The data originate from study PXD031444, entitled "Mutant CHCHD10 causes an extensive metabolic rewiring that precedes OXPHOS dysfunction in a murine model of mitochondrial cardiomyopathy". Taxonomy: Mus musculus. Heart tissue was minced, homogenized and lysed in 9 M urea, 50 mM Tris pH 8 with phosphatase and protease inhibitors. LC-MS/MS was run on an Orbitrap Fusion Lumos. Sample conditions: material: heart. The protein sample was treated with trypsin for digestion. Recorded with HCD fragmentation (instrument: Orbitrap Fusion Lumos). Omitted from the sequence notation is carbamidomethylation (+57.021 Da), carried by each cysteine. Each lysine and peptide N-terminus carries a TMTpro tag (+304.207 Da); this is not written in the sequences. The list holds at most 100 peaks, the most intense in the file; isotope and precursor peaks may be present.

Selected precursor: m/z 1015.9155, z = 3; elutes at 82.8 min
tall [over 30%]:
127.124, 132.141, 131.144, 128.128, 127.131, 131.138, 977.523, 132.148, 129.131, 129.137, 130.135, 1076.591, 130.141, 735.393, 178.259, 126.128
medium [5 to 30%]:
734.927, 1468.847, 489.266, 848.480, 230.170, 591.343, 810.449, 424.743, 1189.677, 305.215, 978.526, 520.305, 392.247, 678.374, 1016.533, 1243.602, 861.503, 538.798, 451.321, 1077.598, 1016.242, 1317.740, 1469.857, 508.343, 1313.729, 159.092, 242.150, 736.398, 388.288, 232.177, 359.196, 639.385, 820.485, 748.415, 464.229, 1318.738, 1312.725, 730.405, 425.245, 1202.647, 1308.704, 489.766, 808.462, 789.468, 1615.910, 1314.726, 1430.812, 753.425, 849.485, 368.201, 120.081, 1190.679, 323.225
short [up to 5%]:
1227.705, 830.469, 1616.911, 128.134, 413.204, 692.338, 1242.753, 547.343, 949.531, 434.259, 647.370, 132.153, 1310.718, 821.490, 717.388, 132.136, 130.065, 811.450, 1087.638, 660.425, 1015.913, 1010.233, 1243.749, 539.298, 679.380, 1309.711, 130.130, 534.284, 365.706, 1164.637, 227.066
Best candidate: SQASGIEVIQLFPEKGNMGK
Match confidence: 99%
Molecular formula: C117[13C]21H228N28[15N]6O39S
Calculated mass: 3044.7150 Da
Precursor mass error: +3.2 ppm
Explained intensity: 80%
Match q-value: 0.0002
Protein: Apoptosis-inducing factor 1, mitochondrial (Aifm1, Q9Z0X1)
Position in protein: 322-341
Neutral mass: 3044.725 Da
Assignments: 120.08 = Imm-F, 126.13 = tag reporter, 127.12 = tag reporter, 127.13 = tag reporter, 128.13 = tag reporter, 128.13 = tag reporter, 129.13 = tag reporter, 129.14 = tag reporter, 130.13 = tag reporter, 130.14 = tag reporter, 130.14 = tag reporter, 131.14 = tag reporter, 131.14 = tag reporter, 132.14 = tag reporter, 132.14 = tag reporter, 132.15 = tag reporter, 132.15 = tag reporter, 242.15 = internal IQ, 305.22 = tag ion, 392.25 = b(1), 451.32 = y(1), 508.34 = y(2), 520.31 = b(2), 591.34 = b(3), 639.39 = y(3), 678.37 = b(4), 679.38 = b(4) iso1, 717.39 = b(5)-H2O, 734.93 = y(8)^2, 735.39 = b(5), 736.40 = b(5) iso1, 753.43 = y(4), 808.46 = y(9)^2, 810.45 = y(5), 811.45 = y(5) iso1, 820.49 = a(6), 821.49 = a(6) iso1, 830.47 = b(6)-H2O, 848.48 = b(6), 849.49 = b(6) iso1, 949.53 = a(7), 977.52 = b(7), 978.53 = b(7) iso1, 1010.23 = precursor-NH3^3, 1015.91 = precursor^3, 1016.24 = precursor^3 iso1, 1076.59 = b(8), 1077.60 = b(8) iso1, 1189.68 = b(9), 1190.68 = b(9) iso1, 1242.75 = y(6), 1243.75 = y(6) iso1, 1317.74 = b(10), 1318.74 = b(10) iso1, 1430.81 = b(11), 1468.85 = y(8), 1469.86 = y(8) iso1, 1615.91 = y(9), 1616.91 = y(9) iso1